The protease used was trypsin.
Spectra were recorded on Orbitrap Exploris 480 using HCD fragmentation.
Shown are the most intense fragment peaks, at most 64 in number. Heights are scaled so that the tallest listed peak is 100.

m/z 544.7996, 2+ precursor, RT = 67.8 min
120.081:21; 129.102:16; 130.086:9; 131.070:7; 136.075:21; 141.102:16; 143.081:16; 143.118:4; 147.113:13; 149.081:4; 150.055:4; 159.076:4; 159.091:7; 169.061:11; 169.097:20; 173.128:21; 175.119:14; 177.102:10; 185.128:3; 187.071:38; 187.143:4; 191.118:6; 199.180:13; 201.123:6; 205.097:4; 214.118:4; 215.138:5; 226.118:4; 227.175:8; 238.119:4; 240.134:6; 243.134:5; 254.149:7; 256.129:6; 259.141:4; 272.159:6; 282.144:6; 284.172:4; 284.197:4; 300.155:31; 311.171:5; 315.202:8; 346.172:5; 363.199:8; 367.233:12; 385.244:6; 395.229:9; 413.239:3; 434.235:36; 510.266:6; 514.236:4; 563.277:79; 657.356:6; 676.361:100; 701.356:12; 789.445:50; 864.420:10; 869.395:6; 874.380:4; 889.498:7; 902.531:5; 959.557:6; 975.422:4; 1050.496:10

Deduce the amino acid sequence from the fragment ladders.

The precursor appears at m/z 544.7996 with charge 2+; its neutral mass is 1087.585 Da.

y series, C-terminal residue first, counted from water plus a proton (19.018):
y1 175.119: +156.101 = R
y3 363.199: +188.080 = perhaps G + M, or S + T (order unknown)
y4 434.235: +71.036 = A
y5 563.277: +129.042 = E
y6 676.361: +113.084 = L/I
y7 789.445: +113.084 = L/I
y8 902.531: +113.086 = L/I
y9 959.557: +57.026 = G
Last y -> MH+ (whole peptide): 129.03 = E

b ions: N-terminus first, starting mass one proton (1.007):
b ion 187.071: +186.064 = perhaps W, or A + D, or E + G (order unknown)
b ion 300.155: +113.084 = L/I
b ion 413.239: +113.084 = L/I

Combined: EGLLLEA<gap 188.080>R. These steps give only the mass of each gap. Read L as L or I.

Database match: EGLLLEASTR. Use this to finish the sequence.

Gap 188.080 -> ST (188.080)
Whole peptide: calculated 1087.587 Da, measured 1087.585.

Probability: 99%
What each peak is: 159.076 [a2] | 169.061 [b2-H2O] | 175.119 [y1] | 187.071 [b2] | 199.180 [internal LL-CO] | 215.138 [internal LE-CO] | 227.175 [internal LL] | 243.134 [internal LE] | 259.141 [y2-NH3] | 272.159 [a3] | 282.144 [y5 2+] | 284.197 [internal GLL] | 300.155 [b3] | 346.172 [y3-NH3] | 363.199 [y3] | 385.244 [a4] | 395.229 [y7 2+] | 413.239 [b4] | 434.235 [y4] | 563.277 [y5] | 676.361 [y6] | 789.445 [y7] | 902.531 [y8] | 959.557 [y9]